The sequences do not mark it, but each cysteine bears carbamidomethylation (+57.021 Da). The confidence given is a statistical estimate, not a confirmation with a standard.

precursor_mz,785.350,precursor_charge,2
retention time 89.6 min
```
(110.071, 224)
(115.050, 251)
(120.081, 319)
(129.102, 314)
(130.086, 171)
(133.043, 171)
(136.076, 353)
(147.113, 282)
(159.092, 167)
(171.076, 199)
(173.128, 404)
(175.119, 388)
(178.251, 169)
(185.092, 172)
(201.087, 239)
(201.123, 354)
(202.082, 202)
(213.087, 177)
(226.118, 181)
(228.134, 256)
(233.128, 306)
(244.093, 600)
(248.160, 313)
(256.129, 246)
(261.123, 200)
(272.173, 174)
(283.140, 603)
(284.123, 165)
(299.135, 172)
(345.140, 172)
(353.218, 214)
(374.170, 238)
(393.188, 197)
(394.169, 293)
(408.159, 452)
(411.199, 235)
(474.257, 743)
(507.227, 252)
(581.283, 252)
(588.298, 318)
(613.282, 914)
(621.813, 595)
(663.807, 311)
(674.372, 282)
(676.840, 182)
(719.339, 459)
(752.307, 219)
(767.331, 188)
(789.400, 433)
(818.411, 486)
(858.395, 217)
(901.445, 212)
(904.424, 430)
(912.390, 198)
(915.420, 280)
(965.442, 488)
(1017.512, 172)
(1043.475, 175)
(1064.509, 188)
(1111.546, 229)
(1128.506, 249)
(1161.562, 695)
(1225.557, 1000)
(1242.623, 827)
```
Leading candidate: [+43.0058]-AETPYM[+15.9949]VMNPETK (confidence 80%)
Measured neutral mass: 1568.685 Da
Annotation:
mz,ion
115.050,b1
129.102,y1-H2O
130.086,y1-NH3
136.076,immonium Y
147.113,y1
244.093,b2
248.160,y2
345.140,b3
408.159,int(PYM[+15.9949])
474.257,y4
507.227,int(PYM[+15.9949]V)
581.283,y10-CH4SO++
588.298,y5
613.282,y10++
663.807,y11++
719.339,y6
752.307,int(PYM[+15.9949]VMN)
818.411,y7
901.445,y8-CH4SO
965.442,y8
1064.509,y9-CH4SO
1128.506,y9
1161.562,y10-CH4SO
1225.557,y10

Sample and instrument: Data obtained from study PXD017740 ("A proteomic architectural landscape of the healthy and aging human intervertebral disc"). In terms of species, the sample is from Homo sapiens. Spatial proteomics of human lumbar intervertebral discs from a young and an aged cadaver, sampling 11 locations (outer and inner annulus fibrosus, nucleus pulposus and transition zone) across three disc levels to build a reference proteome and describe age-related changes. Sample details: material: intervertebral disc; extract: 4M guanidine hydrochloride extract, tryptic peptides; fraction: high pH reversed-phase fraction 2. Protease for the digest: trypsin. Tandem mass spectra were obtained on Orbitrap Fusion Lumos by means of HCD fragmentation.